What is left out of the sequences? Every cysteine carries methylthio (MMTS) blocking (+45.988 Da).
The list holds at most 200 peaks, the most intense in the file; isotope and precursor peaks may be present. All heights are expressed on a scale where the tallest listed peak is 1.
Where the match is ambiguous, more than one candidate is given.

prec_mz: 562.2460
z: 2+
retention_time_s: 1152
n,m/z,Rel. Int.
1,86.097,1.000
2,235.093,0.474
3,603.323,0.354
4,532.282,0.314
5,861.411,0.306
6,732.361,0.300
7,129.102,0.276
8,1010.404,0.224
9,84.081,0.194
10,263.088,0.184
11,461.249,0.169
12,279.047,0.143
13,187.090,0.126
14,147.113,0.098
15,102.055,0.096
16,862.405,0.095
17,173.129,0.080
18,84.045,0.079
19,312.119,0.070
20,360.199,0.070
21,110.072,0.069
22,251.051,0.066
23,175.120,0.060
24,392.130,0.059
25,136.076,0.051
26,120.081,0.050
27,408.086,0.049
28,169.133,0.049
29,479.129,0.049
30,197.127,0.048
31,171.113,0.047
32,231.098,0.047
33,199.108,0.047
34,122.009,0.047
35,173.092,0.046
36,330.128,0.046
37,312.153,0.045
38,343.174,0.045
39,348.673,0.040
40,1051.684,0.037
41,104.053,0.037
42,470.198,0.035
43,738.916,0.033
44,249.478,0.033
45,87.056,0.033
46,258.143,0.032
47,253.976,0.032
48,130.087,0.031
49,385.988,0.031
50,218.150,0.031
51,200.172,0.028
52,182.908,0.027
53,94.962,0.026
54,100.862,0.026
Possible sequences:
- ICEEAATNAR (99%)
Monoisotopic mass: 1122.4798 Da
Mass error: -2.1 ppm
Intensity explained: 70%
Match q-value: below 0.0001
Peak labels: y1 +R = 175.120, y3 +NA = 360.199, y4 +T = 461.249, y5 +A = 532.282, y6 +A = 603.323, y7 +E = 732.361, y8 +E = 861.411, y9 +C = 1010.404, b2 +IC = 263.088, b3 +E = 392.130, y3-NH3 = 343.174, a2 = 235.093, internal-AT = 173.092, internal-CE-CO = 251.051, internal-CE = 279.047, internal-EEA-H2O = 312.119, internal-EEA = 330.128, internal-CEE = 408.086, internal-CEEA = 479.129, imm E-H2O = 84.045, imm L/I = 86.097, imm N = 87.056, imm E = 102.055

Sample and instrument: Source species: Diaphorina citri. Enzymatic digestion was performed using trypsin. Tandem mass spectra were obtained on Q Exactive.